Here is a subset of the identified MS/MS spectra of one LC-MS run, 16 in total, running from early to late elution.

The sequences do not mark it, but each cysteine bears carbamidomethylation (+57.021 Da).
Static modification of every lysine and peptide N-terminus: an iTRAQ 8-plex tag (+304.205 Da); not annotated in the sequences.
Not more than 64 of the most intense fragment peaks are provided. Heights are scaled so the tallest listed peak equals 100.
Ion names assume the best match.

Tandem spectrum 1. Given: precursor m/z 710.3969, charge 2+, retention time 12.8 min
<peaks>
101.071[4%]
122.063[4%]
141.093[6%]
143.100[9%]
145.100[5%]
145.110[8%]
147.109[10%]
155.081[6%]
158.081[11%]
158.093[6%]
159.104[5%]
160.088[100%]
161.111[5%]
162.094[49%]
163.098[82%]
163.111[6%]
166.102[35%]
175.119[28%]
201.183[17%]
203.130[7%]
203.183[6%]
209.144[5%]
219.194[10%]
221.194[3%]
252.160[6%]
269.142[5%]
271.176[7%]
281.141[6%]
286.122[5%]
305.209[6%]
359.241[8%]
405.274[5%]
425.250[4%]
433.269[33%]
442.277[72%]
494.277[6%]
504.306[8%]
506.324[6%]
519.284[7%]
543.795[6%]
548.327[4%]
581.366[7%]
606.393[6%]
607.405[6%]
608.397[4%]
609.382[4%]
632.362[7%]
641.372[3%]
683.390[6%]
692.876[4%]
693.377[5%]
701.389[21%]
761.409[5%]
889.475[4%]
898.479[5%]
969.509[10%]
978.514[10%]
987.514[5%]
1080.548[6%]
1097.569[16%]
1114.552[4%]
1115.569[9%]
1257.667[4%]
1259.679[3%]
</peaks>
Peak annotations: 101.07 -> imm Q | 158.09 -> y1-NH3 | 175.12 -> y1 | 271.18 -> y2-NH3 | 305.21 -> tag ion | 359.24 -> y3 | 405.27 -> a1 | 433.27 -> b1 | 442.28 -> y4-H2O | 504.31 -> b2 | 632.36 -> b3 | 641.37 -> y6-H2O | 701.39 -> prec-H2O^2 | 761.41 -> b4 | 889.48 -> b5 | 898.48 -> y8-H2O | 969.51 -> y9-H2O | 987.51 -> y9 | 1115.57 -> b8-NH3
ID: QAQEQATALR
Probability correct: 0.99
Competing matches: none in contention
Calculated mass: 1418.7784 Da
Precursor mass error: +0.6 ppm
Explained intensity: 32%
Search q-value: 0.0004

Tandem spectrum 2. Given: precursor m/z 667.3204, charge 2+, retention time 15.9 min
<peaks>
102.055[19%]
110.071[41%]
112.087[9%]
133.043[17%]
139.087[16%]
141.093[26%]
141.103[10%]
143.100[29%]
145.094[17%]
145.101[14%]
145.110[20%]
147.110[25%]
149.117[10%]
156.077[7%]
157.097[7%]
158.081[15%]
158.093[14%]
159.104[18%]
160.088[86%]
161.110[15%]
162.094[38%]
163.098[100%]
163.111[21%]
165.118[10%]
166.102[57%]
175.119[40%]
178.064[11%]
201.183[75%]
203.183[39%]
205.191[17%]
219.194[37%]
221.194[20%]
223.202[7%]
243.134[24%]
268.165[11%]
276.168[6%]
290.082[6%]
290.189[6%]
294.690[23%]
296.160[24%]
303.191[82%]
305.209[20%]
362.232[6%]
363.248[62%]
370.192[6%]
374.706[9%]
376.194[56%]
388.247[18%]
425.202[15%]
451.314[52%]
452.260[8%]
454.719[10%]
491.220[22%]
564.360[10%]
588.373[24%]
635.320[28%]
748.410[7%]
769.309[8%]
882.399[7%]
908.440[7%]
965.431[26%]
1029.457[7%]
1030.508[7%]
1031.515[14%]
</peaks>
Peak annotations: 112.09 -> imm R-NH3 | 158.09 -> y1-NH3 | 175.12 -> y1 | 376.19 -> y4 | 491.22 -> y5 | 635.32 -> prec-CH4SO^2 | 769.31 -> y7 | 882.40 -> y8
ID: M(ox)IYDDGGSR
Probability correct: 0.90
Competing matches: none in contention
Calculated mass: 1332.6287 Da
Precursor mass error: -1.8 ppm
Explained intensity: 12%
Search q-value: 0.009

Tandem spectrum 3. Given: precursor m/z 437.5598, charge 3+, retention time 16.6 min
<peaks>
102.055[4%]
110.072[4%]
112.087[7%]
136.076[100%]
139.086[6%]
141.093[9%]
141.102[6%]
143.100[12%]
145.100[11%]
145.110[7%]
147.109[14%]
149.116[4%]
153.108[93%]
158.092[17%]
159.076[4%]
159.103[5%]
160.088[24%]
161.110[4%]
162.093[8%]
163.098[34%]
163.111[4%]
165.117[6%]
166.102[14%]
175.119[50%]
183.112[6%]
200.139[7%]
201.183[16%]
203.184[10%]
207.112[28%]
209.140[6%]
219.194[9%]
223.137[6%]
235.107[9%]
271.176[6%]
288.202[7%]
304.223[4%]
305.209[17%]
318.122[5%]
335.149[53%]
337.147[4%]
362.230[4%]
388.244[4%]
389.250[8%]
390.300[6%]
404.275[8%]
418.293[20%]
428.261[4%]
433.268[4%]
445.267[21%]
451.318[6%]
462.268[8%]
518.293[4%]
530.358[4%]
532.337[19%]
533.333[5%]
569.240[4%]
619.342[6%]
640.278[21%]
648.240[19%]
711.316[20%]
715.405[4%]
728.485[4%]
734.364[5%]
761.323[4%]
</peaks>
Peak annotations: 112.09 -> imm R-NH3 | 158.09 -> y1-NH3 | 175.12 -> y1 | 318.12 -> y2-NH3 | 335.15 -> y2 | 390.30 -> a1 | 418.29 -> b1 | 532.34 -> b2 | 648.24 -> y5-H2O | 761.32 -> y6-H2O
ID: INIDTDCR
Probability correct: 0.90
Competing matches: none in contention
Calculated mass: 1309.6603 Da
Precursor mass error: -2.1 ppm
Explained intensity: 23%
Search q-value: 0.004

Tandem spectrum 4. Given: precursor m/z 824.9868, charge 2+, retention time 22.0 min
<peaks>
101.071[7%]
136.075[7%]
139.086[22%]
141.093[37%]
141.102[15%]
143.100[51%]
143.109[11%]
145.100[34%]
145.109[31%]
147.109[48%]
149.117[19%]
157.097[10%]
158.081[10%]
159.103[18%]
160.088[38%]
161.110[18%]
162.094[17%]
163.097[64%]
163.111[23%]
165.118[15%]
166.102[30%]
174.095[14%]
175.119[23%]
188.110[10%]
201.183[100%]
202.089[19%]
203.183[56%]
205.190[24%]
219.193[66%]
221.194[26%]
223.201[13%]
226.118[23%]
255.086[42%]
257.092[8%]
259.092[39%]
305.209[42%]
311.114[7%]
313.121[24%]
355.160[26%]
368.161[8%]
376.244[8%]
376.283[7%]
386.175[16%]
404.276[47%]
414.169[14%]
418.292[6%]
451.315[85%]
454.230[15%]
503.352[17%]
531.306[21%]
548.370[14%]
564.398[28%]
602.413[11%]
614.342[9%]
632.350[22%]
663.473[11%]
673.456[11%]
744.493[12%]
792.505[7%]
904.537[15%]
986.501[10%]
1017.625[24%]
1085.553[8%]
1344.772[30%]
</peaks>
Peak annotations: 101.07 -> imm Q | 305.21 -> tag ion | 451.32 -> y1 | 531.31 -> b2 | 564.40 -> y2 | 614.34 -> b3-H2O | 632.35 -> b3 | 663.47 -> y3 | 792.51 -> y4 | 986.50 -> b6 | 1017.63 -> y6
ID: PETPQEVLK
Probability correct: 0.90
Competing matches: none in contention
Calculated mass: 1647.9657 Da
Precursor mass error: -4.0 ppm
Explained intensity: 17%
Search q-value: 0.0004

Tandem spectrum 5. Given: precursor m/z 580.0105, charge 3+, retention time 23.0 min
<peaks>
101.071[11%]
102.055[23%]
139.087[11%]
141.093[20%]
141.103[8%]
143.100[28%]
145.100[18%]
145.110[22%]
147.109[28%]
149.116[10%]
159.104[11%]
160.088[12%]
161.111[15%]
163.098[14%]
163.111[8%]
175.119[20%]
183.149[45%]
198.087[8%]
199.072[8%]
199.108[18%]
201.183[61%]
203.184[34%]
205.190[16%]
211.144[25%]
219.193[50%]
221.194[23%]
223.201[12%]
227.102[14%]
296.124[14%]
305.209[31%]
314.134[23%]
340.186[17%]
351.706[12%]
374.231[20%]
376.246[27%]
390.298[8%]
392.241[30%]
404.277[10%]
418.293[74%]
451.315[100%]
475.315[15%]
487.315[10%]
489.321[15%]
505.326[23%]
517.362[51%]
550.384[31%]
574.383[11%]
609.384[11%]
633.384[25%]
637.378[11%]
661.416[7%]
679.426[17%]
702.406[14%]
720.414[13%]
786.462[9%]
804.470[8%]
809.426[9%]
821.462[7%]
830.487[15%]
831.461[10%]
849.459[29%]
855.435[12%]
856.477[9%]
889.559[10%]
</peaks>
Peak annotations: 102.06 -> imm E | 376.25 -> b1 | 451.32 -> y1 | 609.38 -> y3 | 720.41 -> y4-H2O | 786.46 -> b5-H2O | 804.47 -> b5
ID: AILDSVPEASK
Probability correct: 0.90
Competing matches: none in contention
Calculated mass: 1737.0134 Da
Precursor mass error: -2.1 ppm
Explained intensity: 15%
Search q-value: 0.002

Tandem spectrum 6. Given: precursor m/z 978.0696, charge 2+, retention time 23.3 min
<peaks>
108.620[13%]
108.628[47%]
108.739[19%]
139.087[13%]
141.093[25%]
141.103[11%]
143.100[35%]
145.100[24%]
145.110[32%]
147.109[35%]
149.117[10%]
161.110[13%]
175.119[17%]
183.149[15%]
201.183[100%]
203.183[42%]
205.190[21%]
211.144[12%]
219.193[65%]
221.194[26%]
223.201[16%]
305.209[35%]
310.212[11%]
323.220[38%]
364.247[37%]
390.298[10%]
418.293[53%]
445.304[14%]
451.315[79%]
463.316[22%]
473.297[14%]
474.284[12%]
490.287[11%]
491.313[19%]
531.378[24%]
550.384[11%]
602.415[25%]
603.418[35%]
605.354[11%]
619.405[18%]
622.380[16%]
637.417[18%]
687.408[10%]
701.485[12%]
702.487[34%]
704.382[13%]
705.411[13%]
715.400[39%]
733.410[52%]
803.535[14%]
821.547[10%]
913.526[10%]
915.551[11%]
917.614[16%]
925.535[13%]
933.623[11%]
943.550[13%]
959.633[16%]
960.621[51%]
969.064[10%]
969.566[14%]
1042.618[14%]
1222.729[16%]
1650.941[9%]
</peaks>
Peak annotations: 305.21 -> tag ion | 310.21 -> internal PIV | 364.25 -> a1 | 451.32 -> y1 | 463.32 -> a2 | 473.30 -> b2-H2O | 491.31 -> b2 | 550.38 -> y2 | 605.35 -> b4 | 619.41 -> y3-H2O | 637.42 -> y3 | 715.40 -> b5-H2O | 733.41 -> b5 | 913.53 -> y5 | 915.55 -> a7 | 925.54 -> b7-H2O | 943.55 -> b7 | 969.06 -> prec-H2O^2 | 969.57 -> prec-NH3^2 | 1042.62 -> b8 | 1222.73 -> y8
ID: SVGGQPIVFESVK
Probability correct: 0.99
Competing matches: none in contention
Calculated mass: 1954.1349 Da
Precursor mass error: -5.2 ppm
Explained intensity: 31%
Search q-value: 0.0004

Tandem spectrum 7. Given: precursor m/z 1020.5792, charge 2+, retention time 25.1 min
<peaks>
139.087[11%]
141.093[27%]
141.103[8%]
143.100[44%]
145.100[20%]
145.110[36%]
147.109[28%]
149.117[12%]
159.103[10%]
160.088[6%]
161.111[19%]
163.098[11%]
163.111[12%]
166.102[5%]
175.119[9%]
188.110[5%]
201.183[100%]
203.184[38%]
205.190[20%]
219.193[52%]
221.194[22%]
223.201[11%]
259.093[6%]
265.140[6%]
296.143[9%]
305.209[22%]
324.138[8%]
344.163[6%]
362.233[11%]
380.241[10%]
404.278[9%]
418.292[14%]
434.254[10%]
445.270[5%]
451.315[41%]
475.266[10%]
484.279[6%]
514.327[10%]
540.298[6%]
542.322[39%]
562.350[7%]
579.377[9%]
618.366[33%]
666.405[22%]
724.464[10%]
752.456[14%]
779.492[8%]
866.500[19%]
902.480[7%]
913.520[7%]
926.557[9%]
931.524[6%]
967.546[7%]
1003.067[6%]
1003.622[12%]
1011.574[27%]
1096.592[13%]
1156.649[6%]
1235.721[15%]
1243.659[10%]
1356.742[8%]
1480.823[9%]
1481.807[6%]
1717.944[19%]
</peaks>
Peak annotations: 305.21 -> tag ion | 362.23 -> b1 | 445.27 -> b2-H2O | 451.32 -> y1 | 542.32 -> b3-H2O | 562.35 -> y2-NH3 | 579.38 -> y2 | 666.41 -> y3 | 752.46 -> b5-H2O | 779.49 -> y4 | 866.50 -> b6-H2O | 926.56 -> y5 | 967.55 -> b7-H2O | 1011.57 -> prec-H2O^2 | 1096.59 -> b8-H2O | 1156.65 -> y7 | 1243.66 -> b9-H2O | 1356.74 -> b10-H2O | 1480.82 -> y10
ID: GTPPLNTEFLSQK
Probability correct: 0.99
Competing matches: none in contention
Calculated mass: 2039.1513 Da
Precursor mass error: -3.6 ppm
Explained intensity: 28%
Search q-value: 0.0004

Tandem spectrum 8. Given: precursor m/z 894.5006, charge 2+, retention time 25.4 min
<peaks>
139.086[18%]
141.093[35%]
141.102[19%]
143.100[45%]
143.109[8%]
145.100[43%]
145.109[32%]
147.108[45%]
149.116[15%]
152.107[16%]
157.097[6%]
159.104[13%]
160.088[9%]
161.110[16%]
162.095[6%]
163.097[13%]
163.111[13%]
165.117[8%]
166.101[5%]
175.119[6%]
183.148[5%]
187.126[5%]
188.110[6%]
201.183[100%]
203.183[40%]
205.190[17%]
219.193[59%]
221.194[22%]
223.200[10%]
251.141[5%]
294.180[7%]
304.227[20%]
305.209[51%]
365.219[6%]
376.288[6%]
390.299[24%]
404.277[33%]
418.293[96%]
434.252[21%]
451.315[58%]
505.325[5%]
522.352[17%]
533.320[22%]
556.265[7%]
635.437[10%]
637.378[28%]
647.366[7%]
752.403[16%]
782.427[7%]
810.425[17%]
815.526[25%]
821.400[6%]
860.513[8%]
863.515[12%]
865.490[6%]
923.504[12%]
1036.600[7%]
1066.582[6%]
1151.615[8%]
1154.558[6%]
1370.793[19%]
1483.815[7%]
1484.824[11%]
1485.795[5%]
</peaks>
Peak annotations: 305.21 -> tag ion | 434.25 -> b1 | 451.32 -> y1 | 505.33 -> a2 | 533.32 -> b2 | 635.44 -> y3 | 821.40 -> b4
ID: EVCQFANALK
Probability correct: 0.85
Competing matches: none of these [0.15]
Calculated mass: 1786.9861 Da
Precursor mass error: +0.3 ppm
Explained intensity: 14%
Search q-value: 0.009

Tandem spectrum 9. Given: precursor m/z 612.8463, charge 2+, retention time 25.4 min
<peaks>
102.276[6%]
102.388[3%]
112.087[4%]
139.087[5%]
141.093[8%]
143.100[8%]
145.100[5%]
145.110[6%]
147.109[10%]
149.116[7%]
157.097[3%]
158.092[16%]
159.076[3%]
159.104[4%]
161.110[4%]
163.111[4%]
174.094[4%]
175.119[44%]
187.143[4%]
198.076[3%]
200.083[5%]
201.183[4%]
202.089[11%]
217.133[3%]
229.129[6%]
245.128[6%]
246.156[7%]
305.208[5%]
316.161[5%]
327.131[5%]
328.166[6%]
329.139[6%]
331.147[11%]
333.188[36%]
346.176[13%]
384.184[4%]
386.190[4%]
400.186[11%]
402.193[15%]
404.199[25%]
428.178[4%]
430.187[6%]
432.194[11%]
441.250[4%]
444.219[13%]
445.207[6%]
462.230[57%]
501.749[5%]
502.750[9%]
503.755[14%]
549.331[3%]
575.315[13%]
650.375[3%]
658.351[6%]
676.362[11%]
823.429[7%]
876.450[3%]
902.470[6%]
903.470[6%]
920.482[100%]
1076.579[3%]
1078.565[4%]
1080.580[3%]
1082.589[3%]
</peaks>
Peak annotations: 112.09 -> imm R-NH3 | 158.09 -> y1-NH3 | 175.12 -> y1 | 229.13 -> y2-NH3 | 246.16 -> y2 | 316.16 -> y3-NH3 | 333.19 -> y3 | 444.22 -> y4-H2O | 445.21 -> y4-NH3 | 462.23 -> y4 | 549.33 -> b2 | 575.32 -> y5 | 650.38 -> b3 | 658.35 -> y6-H2O | 676.36 -> y6 | 823.43 -> y7
ID: PFTIESAR
Probability correct: 0.99
Competing matches: none in contention
Calculated mass: 1223.6817 Da
Precursor mass error: -3.0 ppm
Explained intensity: 37%
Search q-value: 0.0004

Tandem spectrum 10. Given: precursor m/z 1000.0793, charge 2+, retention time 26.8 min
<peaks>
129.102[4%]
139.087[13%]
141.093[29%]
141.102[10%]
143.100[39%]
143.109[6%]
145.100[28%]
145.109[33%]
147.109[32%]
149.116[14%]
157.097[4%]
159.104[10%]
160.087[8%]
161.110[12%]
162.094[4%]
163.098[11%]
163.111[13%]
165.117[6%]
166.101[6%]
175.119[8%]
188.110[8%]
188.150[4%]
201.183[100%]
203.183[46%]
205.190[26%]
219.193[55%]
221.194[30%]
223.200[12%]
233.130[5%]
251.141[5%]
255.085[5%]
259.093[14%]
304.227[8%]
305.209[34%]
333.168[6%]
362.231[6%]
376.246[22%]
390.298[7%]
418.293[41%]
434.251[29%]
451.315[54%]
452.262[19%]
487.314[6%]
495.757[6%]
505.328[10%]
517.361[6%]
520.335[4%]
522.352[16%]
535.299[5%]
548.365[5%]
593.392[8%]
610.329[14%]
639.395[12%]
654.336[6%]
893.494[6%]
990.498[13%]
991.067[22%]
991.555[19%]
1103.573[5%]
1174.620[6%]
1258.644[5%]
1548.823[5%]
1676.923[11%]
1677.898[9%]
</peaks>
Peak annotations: 305.21 -> tag ion | 434.25 -> b1 | 451.32 -> y1 | 487.31 -> y7-H2O^2 | 505.33 -> y2-NH3 | 522.35 -> y2 | 535.30 -> b2 | 593.39 -> y3 | 893.49 -> b6 | 990.50 -> b7-H2O | 991.07 -> prec-H2O^2 | 991.56 -> prec-NH3^2 | 1103.57 -> b8-H2O | 1174.62 -> b9-H2O | 1548.82 -> b13
ID: ETGTSLDLATLAAK
Probability correct: 0.90
Competing matches: none in contention
Calculated mass: 1998.1458 Da
Precursor mass error: -0.9 ppm
Explained intensity: 23%
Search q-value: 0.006

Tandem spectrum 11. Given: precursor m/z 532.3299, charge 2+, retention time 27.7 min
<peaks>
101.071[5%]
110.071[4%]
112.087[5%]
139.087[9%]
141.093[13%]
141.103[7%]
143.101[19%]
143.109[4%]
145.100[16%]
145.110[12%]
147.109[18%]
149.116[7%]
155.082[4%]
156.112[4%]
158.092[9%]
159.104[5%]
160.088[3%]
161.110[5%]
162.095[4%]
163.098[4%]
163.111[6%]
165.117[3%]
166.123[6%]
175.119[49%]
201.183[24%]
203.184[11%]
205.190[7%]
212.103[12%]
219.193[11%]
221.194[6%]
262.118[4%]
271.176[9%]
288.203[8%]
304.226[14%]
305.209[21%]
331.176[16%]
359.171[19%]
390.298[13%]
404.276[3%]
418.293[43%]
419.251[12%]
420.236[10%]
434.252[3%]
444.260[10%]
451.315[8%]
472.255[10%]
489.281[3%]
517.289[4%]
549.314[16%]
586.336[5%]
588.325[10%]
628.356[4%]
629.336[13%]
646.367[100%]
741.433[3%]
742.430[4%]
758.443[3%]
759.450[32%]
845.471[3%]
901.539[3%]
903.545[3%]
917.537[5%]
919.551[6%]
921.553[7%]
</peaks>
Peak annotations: 112.09 -> imm R-NH3 | 158.09 -> y1-NH3 | 175.12 -> y1 | 212.10 -> internal PGG | 262.12 -> internal GGF | 271.18 -> y2-NH3 | 288.20 -> y2 | 359.17 -> internal PGGF | 390.30 -> a1 | 418.29 -> b1 | 472.26 -> internal PGGFL | 549.31 -> y5 | 629.34 -> y6-NH3 | 646.37 -> y6 | 758.44 -> b5-H2O
ID: IPGGFLR
Probability correct: 0.85
Competing matches: none of these [0.15]
Calculated mass: 1062.6493 Da
Precursor mass error: -3.8 ppm
Explained intensity: 43%
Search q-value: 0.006

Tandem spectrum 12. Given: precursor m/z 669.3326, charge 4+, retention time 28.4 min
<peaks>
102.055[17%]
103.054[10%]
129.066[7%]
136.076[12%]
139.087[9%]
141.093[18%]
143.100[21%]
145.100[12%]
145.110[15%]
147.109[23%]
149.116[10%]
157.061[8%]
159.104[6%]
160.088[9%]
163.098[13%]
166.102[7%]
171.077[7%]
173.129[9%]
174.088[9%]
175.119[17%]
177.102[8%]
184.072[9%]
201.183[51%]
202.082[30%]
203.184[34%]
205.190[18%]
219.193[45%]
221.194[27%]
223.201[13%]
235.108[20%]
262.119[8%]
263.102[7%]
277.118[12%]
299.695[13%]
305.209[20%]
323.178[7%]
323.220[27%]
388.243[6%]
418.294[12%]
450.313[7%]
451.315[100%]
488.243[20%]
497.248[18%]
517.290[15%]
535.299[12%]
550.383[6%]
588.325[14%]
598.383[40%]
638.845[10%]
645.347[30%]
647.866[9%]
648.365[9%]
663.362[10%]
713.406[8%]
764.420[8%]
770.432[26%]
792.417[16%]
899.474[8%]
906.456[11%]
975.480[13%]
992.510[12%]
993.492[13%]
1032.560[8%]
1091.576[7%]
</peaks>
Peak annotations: 102.06 -> imm E | 299.70 -> y2^2 | 305.21 -> tag ion | 451.32 -> y1 | 517.29 -> b2-H2O | 535.30 -> b2 | 588.33 -> b3-H2O | 598.38 -> y2 | 645.35 -> b4-H2O | 663.36 -> b4 | 713.41 -> y3 | 770.43 -> y4 | 792.42 -> b5-H2O | 899.47 -> y5 | 906.46 -> b6-H2O | 993.49 -> b7-H2O
ID: TEAGFNSINSSTDFEGDFK
Probability correct: 0.85
Competing matches: none of these [0.15]
Calculated mass: 2673.3020 Da
Precursor mass error: -0.3 ppm
Explained intensity: 34%
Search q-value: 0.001

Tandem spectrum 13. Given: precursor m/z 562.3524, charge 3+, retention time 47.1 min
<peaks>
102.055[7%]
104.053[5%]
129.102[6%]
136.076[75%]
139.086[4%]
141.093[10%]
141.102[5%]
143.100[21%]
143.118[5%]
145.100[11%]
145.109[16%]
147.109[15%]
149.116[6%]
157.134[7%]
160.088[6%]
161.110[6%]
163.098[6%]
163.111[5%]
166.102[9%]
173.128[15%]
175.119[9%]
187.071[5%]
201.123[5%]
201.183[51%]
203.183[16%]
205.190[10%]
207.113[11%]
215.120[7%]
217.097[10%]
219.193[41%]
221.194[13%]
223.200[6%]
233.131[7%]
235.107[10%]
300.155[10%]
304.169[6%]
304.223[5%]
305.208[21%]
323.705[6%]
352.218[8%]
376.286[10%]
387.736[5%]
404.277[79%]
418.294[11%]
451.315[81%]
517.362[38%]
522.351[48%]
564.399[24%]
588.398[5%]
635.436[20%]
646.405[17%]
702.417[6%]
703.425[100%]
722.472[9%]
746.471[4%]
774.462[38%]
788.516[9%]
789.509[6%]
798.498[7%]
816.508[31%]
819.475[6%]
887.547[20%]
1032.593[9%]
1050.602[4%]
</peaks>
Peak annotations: 102.06 -> imm E | 173.13 -> internal SL-CO | 187.07 -> internal EG | 201.12 -> internal SL | 207.11 -> internal FS-CO | 217.10 -> internal FS-H2O | 235.11 -> internal FS | 300.16 -> internal LEG | 305.21 -> tag ion | 376.29 -> a1 | 404.28 -> b1 | 451.32 -> y1 | 517.36 -> b2 | 522.35 -> y2 | 635.44 -> y3 | 646.41 -> b3 | 703.43 -> b4 | 722.47 -> y4 | 788.52 -> a5 | 798.50 -> b5-H2O | 816.51 -> b5 | 1032.59 -> b7-H2O | 1050.60 -> b7
ID: VLEGIFSLAK
Probability correct: 0.99
Competing matches: none in contention
Calculated mass: 1684.0385 Da
Precursor mass error: -1.8 ppm
Explained intensity: 51%
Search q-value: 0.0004

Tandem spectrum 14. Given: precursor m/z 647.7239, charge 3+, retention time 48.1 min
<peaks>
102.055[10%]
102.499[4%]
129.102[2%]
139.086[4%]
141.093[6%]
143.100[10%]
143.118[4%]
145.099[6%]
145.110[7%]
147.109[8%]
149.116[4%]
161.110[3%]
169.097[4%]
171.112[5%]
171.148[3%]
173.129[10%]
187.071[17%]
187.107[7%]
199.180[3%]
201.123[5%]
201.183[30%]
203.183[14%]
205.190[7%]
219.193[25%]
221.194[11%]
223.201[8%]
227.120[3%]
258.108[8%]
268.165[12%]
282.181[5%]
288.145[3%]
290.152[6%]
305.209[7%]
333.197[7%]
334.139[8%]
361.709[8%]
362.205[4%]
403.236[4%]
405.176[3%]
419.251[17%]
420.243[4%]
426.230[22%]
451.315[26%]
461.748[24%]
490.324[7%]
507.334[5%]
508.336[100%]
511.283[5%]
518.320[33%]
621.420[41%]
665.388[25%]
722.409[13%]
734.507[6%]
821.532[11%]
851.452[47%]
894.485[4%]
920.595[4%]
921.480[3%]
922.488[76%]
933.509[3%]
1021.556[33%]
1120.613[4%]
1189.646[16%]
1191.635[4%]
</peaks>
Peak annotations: 102.06 -> imm E | 143.12 -> internal AV-CO | 169.10 -> internal VS-H2O | 171.11 -> internal AV | 173.13 -> internal SL-CO | 187.07 -> internal GE | 187.11 -> internal VS | 201.12 -> internal SL | 258.11 -> internal GEA | 305.21 -> tag ion | 334.14 -> internal FGE | 405.18 -> internal FGEA | 419.25 -> b1 | 451.32 -> y1 | 490.32 -> a2 | 508.34 -> y2 | 518.32 -> b2 | 621.42 -> y3 | 665.39 -> b3 | 722.41 -> b4 | 734.51 -> y4 | 821.53 -> y5 | 851.45 -> b5 | 920.60 -> y6 | 922.49 -> b6 | 1021.56 -> b7 | 1120.61 -> b8 | 1189.65 -> b9-H2O
ID: NVFGEAVVSLLGK
Probability correct: 0.99
Competing matches: none in contention
Calculated mass: 1940.1556 Da
Precursor mass error: -3.0 ppm
Explained intensity: 66%
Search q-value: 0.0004

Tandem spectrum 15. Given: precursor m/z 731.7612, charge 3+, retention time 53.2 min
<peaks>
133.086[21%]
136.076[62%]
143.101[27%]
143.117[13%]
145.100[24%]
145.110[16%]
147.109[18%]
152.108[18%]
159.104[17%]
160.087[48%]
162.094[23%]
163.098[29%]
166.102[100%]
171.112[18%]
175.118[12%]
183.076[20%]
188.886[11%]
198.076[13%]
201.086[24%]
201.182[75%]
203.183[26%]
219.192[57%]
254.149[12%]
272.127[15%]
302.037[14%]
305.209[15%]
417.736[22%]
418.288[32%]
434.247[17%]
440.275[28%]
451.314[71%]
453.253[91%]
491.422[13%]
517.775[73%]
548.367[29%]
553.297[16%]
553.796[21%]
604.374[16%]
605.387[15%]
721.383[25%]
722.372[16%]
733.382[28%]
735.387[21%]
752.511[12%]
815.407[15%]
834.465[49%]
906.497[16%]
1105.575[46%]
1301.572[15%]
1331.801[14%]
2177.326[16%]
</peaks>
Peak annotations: 305.21 -> tag ion | 451.31 -> y1 | 548.37 -> y2 | 605.39 -> y3 | 721.38 -> b4 | 834.47 -> b5 | 1105.58 -> b8
ID: GMDLLAEAVAVTLGPK
Probability correct: 0.90
Competing matches: none in contention
Calculated mass: 2192.2700 Da
Precursor mass error: -3.7 ppm
Explained intensity: 17%
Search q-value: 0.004

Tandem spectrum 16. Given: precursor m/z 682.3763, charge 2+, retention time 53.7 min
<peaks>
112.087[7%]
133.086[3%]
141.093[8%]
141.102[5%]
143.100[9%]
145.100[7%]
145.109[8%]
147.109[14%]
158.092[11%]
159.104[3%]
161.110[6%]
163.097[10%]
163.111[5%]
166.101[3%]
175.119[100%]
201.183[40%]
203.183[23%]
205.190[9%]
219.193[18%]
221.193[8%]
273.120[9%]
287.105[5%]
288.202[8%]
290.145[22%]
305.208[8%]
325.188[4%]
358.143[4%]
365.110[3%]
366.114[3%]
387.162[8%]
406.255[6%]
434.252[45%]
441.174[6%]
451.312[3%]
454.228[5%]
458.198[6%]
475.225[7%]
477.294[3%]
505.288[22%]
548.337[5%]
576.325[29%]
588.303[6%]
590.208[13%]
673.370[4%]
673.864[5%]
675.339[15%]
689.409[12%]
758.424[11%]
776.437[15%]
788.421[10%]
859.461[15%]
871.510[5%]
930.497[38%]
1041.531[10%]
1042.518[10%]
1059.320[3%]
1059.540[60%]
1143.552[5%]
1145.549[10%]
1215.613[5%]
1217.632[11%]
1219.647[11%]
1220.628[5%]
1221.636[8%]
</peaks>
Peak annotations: 112.09 -> imm R-NH3 | 158.09 -> y1-NH3 | 175.12 -> y1 | 273.12 -> y2-NH3 | 290.15 -> y2 | 305.21 -> tag ion | 387.16 -> y3-NH3 | 406.26 -> a1 | 434.25 -> b1 | 458.20 -> y4-NH3 | 475.23 -> y4 | 477.29 -> a2 | 505.29 -> b2 | 548.34 -> a3 | 576.33 -> b3 | 588.30 -> y5 | 673.37 -> prec-H2O^2 | 673.86 -> prec-NH3^2 | 675.34 -> y6 | 689.41 -> b4 | 758.42 -> b5-H2O | 776.44 -> b5 | 788.42 -> y7 | 859.46 -> y8 | 871.51 -> b6-H2O | 930.50 -> y9
ID: EAALSIANDR
Probability correct: 0.99
Competing matches: none in contention
Calculated mass: 1362.7410 Da
Precursor mass error: -2.2 ppm
Explained intensity: 53%
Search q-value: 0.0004

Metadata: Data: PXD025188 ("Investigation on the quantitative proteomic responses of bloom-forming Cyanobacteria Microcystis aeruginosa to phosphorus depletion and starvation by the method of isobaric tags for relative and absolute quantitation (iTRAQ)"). Sampled organism(s): Microcystis aeruginosa. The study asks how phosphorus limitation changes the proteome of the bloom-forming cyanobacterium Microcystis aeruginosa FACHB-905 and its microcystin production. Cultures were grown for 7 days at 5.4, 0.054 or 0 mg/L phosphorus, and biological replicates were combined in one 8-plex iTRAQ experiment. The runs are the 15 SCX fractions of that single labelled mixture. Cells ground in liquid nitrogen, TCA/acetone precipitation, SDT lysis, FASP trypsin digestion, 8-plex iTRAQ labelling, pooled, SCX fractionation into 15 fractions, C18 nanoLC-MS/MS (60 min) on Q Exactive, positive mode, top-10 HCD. The sample: strain: FACHB-905; material: cells; medium: BG-11 with varied phosphorus; time: 7 days; mixed conditions: phosphorus 5.4 mg/L (2 replicates), 0.054 mg/L (3 replicates), 0 mg/L (3 replicates); fraction: SCX fraction 5. Protein cleavage by trypsin. The instrument in this experiment was Q Exactive HF; ions were fragmented by HCD.